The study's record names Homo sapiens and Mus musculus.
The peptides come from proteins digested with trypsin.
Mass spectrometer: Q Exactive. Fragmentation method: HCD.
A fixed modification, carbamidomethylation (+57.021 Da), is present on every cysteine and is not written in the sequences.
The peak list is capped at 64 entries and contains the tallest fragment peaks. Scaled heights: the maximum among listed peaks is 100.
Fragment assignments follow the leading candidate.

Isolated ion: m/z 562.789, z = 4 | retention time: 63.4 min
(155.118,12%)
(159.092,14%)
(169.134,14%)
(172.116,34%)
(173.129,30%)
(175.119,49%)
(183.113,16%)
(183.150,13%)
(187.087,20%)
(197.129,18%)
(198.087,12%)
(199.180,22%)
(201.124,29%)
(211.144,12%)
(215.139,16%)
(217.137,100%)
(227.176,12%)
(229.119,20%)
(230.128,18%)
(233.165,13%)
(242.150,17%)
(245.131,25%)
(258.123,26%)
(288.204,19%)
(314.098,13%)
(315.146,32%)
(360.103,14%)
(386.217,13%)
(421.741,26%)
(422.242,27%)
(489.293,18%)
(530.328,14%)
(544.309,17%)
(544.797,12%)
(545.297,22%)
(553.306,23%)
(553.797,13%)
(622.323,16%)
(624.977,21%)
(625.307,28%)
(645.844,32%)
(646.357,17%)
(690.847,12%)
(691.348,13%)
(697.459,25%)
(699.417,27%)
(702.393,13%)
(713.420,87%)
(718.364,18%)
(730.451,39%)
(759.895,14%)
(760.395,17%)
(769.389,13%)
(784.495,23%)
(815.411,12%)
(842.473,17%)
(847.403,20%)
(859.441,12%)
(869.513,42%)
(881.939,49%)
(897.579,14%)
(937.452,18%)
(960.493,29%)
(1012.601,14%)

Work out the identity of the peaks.
175.119 [y_1] | 489.293 [y_3] | 718.364 [y_5] | 847.403 [y_6] | 960.493 [y_7] | 544.797 [y_8^2] | 645.844 [y_10^2] | 702.393 [y_11^2] | 759.895 [y_12^2] | 881.939 [y_14^2] | 245.131 [b_2] | 815.411 [y_13-18^2] | 937.452 [y_15-17^2] | 217.137 [a_2] | 360.103 [internal DED] | 159.092 [Imm-W] | 760.395 [y_12^2+i]

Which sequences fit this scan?
MILQDEDITTKIENDWKR (0.99)